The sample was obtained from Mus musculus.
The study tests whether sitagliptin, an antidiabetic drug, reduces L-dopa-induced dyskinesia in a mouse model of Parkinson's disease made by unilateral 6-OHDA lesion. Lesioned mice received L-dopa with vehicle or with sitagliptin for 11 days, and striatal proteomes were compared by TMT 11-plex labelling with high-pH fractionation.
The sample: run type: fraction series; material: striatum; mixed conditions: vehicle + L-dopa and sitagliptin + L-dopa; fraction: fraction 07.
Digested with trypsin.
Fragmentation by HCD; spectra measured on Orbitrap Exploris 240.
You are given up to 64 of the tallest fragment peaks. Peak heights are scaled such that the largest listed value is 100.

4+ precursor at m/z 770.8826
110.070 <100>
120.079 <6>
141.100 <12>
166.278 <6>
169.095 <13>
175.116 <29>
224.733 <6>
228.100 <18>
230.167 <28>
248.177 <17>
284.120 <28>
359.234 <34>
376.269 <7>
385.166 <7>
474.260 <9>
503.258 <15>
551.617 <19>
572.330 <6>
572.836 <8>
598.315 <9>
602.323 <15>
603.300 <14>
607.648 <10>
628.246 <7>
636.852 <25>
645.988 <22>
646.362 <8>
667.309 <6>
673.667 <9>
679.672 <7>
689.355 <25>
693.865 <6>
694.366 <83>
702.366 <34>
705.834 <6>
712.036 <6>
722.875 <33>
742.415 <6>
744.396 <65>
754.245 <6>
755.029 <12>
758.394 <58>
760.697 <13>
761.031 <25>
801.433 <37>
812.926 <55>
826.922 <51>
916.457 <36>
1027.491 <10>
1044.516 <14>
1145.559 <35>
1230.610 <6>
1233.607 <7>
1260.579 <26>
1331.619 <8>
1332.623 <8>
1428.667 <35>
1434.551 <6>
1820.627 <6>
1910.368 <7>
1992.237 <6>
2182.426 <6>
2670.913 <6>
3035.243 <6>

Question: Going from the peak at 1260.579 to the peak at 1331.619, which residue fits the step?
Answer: The gap comes to 71.040. The residue that fits is alanine (A), residue mass 71.037.

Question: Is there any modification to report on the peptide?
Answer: Modified: yes (a TMT 6/10/11-plex tag on the N-terminus and a TMT 6/10/11-plex tag on K7).

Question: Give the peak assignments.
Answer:
110.07: Imm-H
694.37: b9(2+)
758.39: b11(2+)
826.92: b12(2+)
801.43: y7
916.46: y8
1145.56: y10
1428.67: y13
359.23: y3
702.37: y6
722.88: b10(2+)
175.12: y1
284.12: PAD internal
230.17: cleaved tag
1260.58: y11
636.85: b8(2+)
689.36: b5
761.03: b18(3+)+i
645.99: b15(3+)
551.62: b12(3+)
503.26: b3
602.32: b4
603.30: y5
1044.52: y9
760.70: b18(3+)
169.10: PA internal
141.10: PA-CO internal
1027.49: y9-NH3
607.65: b14(3+)
474.26: y4
1332.62: y12+i
572.84: b7(2+)+i
1331.62: y12
679.67: b16(3+)
385.17: PADT internal
628.25: PADTQD internal
1230.61: b20-H2O(2+)
572.33: b7(2+)
705.83: y13-H2O(2+)

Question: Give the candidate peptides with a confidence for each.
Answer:
#1 (+229.16)-EGSVSPK(+229.16)EDGAHPADTQDVVEDALR	confident, 99%